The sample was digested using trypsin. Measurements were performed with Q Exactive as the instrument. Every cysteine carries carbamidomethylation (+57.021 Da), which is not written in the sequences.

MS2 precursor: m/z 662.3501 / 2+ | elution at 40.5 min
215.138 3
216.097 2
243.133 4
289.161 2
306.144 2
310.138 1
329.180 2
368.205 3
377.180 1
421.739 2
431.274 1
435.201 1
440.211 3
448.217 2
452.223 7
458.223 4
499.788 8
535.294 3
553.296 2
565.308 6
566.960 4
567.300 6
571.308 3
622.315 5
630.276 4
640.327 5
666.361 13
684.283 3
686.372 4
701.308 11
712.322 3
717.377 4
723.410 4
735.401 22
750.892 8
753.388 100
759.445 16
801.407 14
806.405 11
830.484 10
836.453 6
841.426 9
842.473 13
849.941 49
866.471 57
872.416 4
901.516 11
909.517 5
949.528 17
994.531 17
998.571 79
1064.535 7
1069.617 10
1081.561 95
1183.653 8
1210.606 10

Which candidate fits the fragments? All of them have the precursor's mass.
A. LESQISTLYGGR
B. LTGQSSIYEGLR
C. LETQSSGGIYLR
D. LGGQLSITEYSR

Choose A, LESQISTLYGGR. The b and y ions that match come to 12 for A, 2 for B, 3 for C and 1 for D.

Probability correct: 99%
Marked peaks:
a_2	215.138
int SQ	216.097
b_2	243.133
y_3	289.161
int SQI	329.180
y_4-17	435.201
b_4-18	440.211
y_4	452.223
b_4	458.223
b_5-18	553.296
y_5	565.308
b_5	571.308
b_6-18	640.327
y_6	666.361
y_7	753.388
y_8	866.471
y_9	994.531
y_10-17	1064.535
y_10	1081.561
y_11	1210.606